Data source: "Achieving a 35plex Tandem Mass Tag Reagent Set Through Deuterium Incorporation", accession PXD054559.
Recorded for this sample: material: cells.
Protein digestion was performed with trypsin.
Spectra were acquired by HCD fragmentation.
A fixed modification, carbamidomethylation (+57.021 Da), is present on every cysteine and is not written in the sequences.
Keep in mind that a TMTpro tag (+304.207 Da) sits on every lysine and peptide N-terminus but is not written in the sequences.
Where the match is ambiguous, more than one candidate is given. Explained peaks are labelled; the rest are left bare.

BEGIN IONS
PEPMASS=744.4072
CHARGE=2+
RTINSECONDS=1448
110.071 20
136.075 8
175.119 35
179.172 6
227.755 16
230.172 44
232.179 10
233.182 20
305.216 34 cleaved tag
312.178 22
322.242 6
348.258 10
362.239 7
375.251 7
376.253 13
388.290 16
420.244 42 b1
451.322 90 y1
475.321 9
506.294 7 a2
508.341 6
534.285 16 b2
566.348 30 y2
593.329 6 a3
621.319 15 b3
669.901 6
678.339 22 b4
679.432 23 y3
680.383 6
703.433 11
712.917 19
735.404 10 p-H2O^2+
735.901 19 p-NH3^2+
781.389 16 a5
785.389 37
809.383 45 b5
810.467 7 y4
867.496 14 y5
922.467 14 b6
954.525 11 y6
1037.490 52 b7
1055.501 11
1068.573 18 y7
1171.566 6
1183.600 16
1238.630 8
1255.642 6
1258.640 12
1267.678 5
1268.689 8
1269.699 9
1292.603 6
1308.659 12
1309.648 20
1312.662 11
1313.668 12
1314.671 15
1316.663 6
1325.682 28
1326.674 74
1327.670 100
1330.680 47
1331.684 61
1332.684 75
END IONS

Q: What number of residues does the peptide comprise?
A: A total of 8 residues.

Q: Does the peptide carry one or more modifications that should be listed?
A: No modifications to list.

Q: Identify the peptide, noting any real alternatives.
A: DNSGMIDK
How sure: confident

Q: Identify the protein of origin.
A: Programmed cell death protein 6 (PDCD6, O75340), residues 105 to 112.

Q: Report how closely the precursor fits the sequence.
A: Expected m/z 744.4046; deviation +3.5 ppm.

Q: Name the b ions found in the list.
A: b1, b2, b3, b4, b5, b6 and b7.

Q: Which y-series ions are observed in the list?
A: y1, y2, y3, y4, y5, y6 and y7.